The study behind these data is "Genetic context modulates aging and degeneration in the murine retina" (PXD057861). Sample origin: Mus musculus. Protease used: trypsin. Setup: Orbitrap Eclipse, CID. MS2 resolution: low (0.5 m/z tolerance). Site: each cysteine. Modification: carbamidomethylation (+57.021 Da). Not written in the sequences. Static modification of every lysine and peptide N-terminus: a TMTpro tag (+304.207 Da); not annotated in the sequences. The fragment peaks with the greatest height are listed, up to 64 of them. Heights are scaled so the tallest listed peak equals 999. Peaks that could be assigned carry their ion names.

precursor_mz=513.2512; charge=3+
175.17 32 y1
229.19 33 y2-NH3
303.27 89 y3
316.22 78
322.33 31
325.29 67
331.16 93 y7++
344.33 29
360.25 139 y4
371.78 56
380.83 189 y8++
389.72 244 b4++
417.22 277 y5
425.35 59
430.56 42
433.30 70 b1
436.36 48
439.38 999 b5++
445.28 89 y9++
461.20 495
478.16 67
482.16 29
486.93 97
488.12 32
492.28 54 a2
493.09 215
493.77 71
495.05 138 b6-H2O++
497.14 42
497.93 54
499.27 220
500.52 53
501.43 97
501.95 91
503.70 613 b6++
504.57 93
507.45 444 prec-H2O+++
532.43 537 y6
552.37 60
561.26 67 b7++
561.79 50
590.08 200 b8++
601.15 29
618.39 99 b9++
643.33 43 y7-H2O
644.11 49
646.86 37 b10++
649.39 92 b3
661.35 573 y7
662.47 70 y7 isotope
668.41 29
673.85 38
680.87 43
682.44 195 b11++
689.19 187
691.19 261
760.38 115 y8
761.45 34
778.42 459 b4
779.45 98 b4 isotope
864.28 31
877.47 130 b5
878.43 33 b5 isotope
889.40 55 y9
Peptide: QSEEVEDGGGAR [confident]
Chemical formula: C55[13C]7H101N17[15N]2O26
Monoisotopic mass: 1536.7341 Da
Precursor mass error: -1.5 ppm
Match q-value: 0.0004
Measured neutral mass: 1536.732 Da
Residues whose order the peaks leave open: S2-E3